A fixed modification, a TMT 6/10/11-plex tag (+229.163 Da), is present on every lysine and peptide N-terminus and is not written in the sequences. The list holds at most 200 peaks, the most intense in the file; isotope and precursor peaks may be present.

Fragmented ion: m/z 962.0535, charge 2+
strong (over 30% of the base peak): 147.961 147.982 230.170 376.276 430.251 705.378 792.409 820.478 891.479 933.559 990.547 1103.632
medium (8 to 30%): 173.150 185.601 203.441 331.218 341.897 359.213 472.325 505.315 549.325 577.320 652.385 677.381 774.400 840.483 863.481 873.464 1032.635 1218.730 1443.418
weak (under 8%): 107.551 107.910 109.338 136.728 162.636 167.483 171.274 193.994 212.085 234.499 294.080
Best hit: EAFQSVVLPAFEK (high)
Elemental formula: C85[13C]8H145N17[15N]2O24
Precursor mass error: +0.3 ppm
Matched intensity: 74%
Cleavages seen: 11 of 12
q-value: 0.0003
Protein match: Enhancer of mRNA-decapping protein 4 (EDC4, A0A8C0SNP9)
Location: 1182-1194
What each peak is: 230.170 [tag ion], 331.218 [a1], 359.213 [b1], 376.276 [y1], 430.251 [b2], 505.315 [y2], 549.325 [a3], 577.320 [b3], 652.385 [y3], 677.381 [a4], 705.378 [b4], 774.400 [b5-H2O], 792.409 [b5], 820.478 [y5], 863.481 [a6], 873.464 [b6-H2O], 891.479 [b6], 933.559 [y6], 990.547 [b7], 1032.635 [y7], 1103.632 [b8], 1218.730 [y9]

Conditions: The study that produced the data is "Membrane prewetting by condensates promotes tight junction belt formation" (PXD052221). The sample material stems from Canis lupus familiaris. Conditions of this sample: strain: MDCK-II. Protease for the digest: trypsin. Acquired on Orbitrap Fusion Lumos.